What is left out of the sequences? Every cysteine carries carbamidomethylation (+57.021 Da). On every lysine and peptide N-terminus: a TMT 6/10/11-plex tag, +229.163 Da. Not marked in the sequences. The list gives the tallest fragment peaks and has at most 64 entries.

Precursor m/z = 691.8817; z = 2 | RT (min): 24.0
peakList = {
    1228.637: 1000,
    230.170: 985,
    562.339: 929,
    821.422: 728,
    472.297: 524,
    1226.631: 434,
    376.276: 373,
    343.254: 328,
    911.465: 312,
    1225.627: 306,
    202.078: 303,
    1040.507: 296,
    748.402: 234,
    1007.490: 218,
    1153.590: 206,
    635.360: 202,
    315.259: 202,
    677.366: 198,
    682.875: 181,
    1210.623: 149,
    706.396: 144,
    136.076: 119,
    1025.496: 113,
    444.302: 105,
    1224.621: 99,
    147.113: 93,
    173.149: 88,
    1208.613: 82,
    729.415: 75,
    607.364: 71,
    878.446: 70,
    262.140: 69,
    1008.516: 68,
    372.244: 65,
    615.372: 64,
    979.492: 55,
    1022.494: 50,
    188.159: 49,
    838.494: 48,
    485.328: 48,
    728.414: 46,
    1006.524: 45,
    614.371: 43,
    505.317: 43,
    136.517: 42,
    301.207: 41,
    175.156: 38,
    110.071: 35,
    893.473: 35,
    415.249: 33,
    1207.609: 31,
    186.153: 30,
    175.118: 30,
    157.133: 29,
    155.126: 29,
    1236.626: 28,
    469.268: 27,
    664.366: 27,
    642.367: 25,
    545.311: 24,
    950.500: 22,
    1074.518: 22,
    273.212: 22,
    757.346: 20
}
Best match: LEYADGEK (confident)
Mods: only the fixed ones
Molecular formula: C56[13C]8H101N11[15N]2O20
Calculated mass: 1381.7495 Da
Precursor error: -0.5 ppm
Matched intensity: 61%
Order not shown by the fragments: none
Identified fragments: immonium Y (136.076) | tag ion (230.170) | a1 (315.259) | b1 (343.254) | y1 (376.276) | a2 (444.302) | b2 (472.297) | y2 (505.317) | y3-NH3 (545.311) | y3 (562.339) | a3 (607.364) | b3 (635.360) | y4 (677.366) | prec-H2O(2+) (682.875) | b4 (706.396) | y5 (748.402) | b5 (821.422) | b6 (878.446) | y6 (911.465) | a7 (979.492) | b7 (1007.490) | y7-H2O (1022.494) | y7 (1040.507)

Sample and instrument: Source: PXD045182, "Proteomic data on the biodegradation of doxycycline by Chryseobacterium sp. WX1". Material from Chryseobacterium sp. P567 was analysed. The sample: strain: WX1; material: cells; time: 24 h; medium: doxycycline degradation medium. Proteins were subjected to digestion with trypsin. Setup: Orbitrap Exploris 480, HCD.